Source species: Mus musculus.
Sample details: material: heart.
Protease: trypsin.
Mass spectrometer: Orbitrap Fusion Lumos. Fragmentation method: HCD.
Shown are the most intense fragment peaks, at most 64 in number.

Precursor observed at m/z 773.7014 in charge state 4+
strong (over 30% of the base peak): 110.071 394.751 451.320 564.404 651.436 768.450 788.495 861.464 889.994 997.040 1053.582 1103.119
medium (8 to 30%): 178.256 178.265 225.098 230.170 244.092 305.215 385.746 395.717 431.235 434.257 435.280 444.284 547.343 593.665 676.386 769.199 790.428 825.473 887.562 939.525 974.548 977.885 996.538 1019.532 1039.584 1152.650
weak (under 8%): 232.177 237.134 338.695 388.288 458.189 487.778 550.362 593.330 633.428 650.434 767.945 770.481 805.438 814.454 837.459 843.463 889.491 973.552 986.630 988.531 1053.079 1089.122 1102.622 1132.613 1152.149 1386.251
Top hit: (tmtpro)-ELENALEK(tmtpro)NEVDLVVHSLK(tmtpro)
Confidence in the match: 99%
Formula: C119[13C]21H234N28[15N]6O42 | Calculated mass: 3090.7747 Da | Error: +0.6 ppm | Measured neutral mass: 3090.776 Da | Residues the ladder does not order: E7-K8
Ion assignments: 451.32: y(1); 564.40: y(2); 651.44: y(3); 788.50: y(4); 394.75: y(4)++; 887.56: y(5); 444.28: y(5)++; 986.63: y(6); 550.36: y(7)++; 434.26: b(1); 547.34: b(2); 676.39: b(3); 790.43: b(4); 861.46: b(5); 974.55: b(6); 768.45: b(8)++; 825.47: b(9)++; 889.99: b(10)++; 939.53: b(11)++; 997.04: b(12)++; 1053.58: b(13)++; 1103.12: b(14)++; 1152.65: b(15)++; 814.45: b(16)+++; 843.46: b(17)+++; 633.43: y(3)-H2O; 770.48: y(4)-H2O; 385.75: y(4)-H2O++; 435.28: y(5)-H2O++; 988.53: b(12)-NH3++; 769.20: p-H2O++++; 225.10: HS internal; 237.13: VH internal; 244.09: EN internal; 458.19: NEVD internal; 805.44: EK(tmtpro)NE internal; 110.07: imm(H); 305.22: intact tag